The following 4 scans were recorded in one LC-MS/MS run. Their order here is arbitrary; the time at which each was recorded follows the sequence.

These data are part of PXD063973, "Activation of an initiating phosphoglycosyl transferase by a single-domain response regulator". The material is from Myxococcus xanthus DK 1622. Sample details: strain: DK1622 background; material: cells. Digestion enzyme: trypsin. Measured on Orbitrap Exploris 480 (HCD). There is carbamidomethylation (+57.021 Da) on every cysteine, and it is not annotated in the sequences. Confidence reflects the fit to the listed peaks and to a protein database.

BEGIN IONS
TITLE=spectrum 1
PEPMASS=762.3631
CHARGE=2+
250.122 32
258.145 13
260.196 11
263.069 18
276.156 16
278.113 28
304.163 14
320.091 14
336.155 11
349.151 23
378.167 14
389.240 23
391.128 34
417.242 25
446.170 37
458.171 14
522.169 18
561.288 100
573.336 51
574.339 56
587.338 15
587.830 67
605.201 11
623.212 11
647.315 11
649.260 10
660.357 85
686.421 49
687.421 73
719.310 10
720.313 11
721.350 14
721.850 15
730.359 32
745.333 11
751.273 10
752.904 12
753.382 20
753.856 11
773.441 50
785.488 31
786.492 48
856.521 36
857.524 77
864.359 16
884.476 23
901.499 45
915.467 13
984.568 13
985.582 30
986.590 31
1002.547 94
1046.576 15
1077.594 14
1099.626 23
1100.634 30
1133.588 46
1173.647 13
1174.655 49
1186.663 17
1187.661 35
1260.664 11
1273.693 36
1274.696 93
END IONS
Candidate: AGDM(+15.99)MTQIVGDLEK
ID confidence: high, 90%
Assignments:
m/z 276.156: y2
m/z 389.240: y3
m/z 561.288: y5
m/z 660.357: y6
m/z 773.441: y7
m/z 901.499: y8
m/z 1002.547: y9
m/z 1133.588: y10
m/z 391.128: b4
m/z 522.169: b5
m/z 623.212: b6
m/z 751.273: b7
m/z 864.359: b8
m/z 258.145: y2-H2O
m/z 884.476: y8-NH3
m/z 458.171: b5-CH4SO
m/z 605.201: b6-H2O
m/z 730.359: parent-CH4SO 2+
m/z 320.091: internal-GDM(+15.99)
Likely also present: TFSSNQAVLGVIER/2 at m/z 760.91, with y2 304.163, b3 336.155, y5 573.336, y6 686.421, y7 785.488, y8 856.521
Retention time: 27.6 min

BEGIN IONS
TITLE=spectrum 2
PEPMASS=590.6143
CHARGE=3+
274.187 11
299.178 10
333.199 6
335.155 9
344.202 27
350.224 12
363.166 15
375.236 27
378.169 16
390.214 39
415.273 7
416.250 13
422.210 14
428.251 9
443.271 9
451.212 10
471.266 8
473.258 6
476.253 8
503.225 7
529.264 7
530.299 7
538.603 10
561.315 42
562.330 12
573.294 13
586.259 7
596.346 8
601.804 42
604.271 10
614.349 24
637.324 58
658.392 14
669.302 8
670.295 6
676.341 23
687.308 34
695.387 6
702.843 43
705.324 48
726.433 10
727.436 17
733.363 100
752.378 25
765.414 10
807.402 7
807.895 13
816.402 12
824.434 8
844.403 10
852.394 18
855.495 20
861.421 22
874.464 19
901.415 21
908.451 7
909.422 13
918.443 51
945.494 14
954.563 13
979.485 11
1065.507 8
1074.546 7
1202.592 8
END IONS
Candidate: KQMDTTFGQGDWTVR
ID confidence: very high, 99%
Assignments:
m/z 274.187: y2
m/z 375.236: y3
m/z 561.315: y4
m/z 676.341: y5
m/z 733.363: y6
m/z 861.421: y7
m/z 918.443: y8
m/z 1065.507: y9
m/z 503.225: b4
m/z 604.271: b5
m/z 705.324: b6
m/z 852.394: b7
m/z 909.422: b8
m/z 844.403: y7-NH3
m/z 422.210: y7-H2O 2+
m/z 901.415: y8-NH3
m/z 451.212: y8-NH3 2+
m/z 586.259: b5-H2O
m/z 687.308: b6-H2O
Likely also present: LKVGDTIQVMAGAEASEKNPATK/4 at m/z 590.31, with y4 416.250, b6 614.349, y6 658.392, b7 727.436, b8 855.495, y8 874.464, y9 945.494, b9 954.563, y10 1074.546
Retention time: 22.1 min

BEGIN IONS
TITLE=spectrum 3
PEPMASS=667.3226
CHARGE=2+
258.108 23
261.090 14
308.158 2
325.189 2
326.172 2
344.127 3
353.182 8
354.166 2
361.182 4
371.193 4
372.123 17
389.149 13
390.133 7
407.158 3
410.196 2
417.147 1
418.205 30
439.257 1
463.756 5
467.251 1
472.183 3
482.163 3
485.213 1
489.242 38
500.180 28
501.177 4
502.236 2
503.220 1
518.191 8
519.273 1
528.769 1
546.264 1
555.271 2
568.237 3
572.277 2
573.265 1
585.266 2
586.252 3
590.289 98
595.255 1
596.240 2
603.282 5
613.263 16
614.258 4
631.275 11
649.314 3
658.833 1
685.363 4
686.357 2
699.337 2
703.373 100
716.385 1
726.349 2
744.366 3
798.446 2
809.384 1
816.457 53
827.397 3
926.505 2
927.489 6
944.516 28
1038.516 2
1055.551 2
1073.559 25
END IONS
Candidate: EMEQLLTAGEGR
ID confidence: very high, 99%
Assignments:
m/z 361.182: y3
m/z 418.205: y4
m/z 489.242: y5
m/z 590.289: y6
m/z 703.373: y7
m/z 816.457: y8
m/z 944.516: y9
m/z 1073.559: y10
m/z 261.090: b2
m/z 390.133: b3
m/z 518.191: b4
m/z 631.275: b5
m/z 744.366: b6
m/z 572.277: y6-H2O
m/z 573.265: y6-NH3
m/z 685.363: y7-H2O
m/z 798.446: y8-H2O
m/z 926.505: y9-H2O
m/z 927.489: y9-NH3
m/z 463.756: y9-H2O 2+
m/z 1055.551: y10-H2O
m/z 528.769: y10-NH3 2+
m/z 372.123: b3-H2O
m/z 500.180: b4-H2O
m/z 613.263: b5-H2O
m/z 726.349: b6-H2O
m/z 827.397: b7-H2O
m/z 603.282: a5
m/z 258.108: internal-EQ
m/z 353.182: internal-EQL-H2O
m/z 371.193: internal-EQL
m/z 389.149: internal-MEQ
m/z 502.236: internal-MEQL
Retention time: 22.0 min

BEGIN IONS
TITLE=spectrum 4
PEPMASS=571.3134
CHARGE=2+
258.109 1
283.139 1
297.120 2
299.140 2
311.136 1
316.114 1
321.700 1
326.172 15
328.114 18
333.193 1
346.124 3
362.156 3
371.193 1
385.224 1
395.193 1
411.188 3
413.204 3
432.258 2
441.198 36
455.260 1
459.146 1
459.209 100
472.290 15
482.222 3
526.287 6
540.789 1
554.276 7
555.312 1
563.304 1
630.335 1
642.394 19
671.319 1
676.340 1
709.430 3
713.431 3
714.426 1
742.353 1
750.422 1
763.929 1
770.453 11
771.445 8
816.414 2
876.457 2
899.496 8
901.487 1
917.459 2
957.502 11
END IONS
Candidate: ELEGAAVPSLR
ID confidence: very high, 99%
Assignments:
m/z 472.290: y4
m/z 642.394: y6
m/z 321.700: y6 2+
m/z 713.431: y7
m/z 770.453: y8
m/z 899.496: y9
m/z 455.260: y4-NH3
m/z 411.188: b4-H2O
m/z 482.222: b5-H2O
m/z 258.109: internal-EGA
m/z 371.193: internal-LEGA
Retention time: 21.6 min